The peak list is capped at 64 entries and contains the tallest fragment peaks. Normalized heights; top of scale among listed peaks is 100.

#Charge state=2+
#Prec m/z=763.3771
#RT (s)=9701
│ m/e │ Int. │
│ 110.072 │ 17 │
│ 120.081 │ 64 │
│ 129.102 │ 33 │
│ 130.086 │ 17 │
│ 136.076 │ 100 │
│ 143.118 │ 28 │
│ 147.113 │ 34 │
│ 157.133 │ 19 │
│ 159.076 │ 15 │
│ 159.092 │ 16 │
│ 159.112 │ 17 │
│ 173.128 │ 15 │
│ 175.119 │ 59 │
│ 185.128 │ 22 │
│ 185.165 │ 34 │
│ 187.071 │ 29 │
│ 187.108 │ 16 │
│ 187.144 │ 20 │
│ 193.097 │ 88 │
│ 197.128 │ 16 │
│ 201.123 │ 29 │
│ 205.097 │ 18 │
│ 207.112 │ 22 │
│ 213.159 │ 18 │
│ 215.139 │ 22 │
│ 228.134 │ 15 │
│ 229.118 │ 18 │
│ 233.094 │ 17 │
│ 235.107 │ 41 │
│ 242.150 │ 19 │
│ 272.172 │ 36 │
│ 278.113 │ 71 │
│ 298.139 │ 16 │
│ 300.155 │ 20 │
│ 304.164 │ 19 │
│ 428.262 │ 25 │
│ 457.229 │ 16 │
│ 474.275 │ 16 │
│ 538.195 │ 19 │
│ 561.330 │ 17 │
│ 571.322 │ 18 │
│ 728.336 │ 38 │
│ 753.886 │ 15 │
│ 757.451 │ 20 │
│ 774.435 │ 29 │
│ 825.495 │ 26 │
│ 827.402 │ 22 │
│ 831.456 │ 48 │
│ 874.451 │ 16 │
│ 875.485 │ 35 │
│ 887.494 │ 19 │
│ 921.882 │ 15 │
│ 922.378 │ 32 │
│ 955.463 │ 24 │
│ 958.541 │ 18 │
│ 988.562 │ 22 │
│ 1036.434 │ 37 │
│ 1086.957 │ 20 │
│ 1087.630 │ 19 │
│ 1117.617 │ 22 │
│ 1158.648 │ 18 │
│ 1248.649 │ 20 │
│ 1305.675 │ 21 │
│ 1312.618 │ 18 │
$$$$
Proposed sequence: [Carbamidomethyl]-YGMELTNVSDIVK
Estimated confidence: 80%
Other contenders: something unlisted - 20%
Labelled peaks: y1-H2O 129.102, y1-NH3 130.086, imm(Y) 136.076, y1 147.113, a1 193.097, b2 278.113, b4 538.195, y5 561.330, y7 774.435, y8 875.485, y9 988.562, y10 1117.617, y11 1248.649, y12 1305.675

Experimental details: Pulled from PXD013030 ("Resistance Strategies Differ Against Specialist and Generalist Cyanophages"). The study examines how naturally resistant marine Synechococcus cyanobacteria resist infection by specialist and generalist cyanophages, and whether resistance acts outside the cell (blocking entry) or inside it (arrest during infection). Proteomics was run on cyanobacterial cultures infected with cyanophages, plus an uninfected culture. Sample conditions: organism: Synechococcus; treatment: cyanophage infection. Protease for the digest: trypsin. Fragment spectra were generated by HCD and measured on Q Exactive.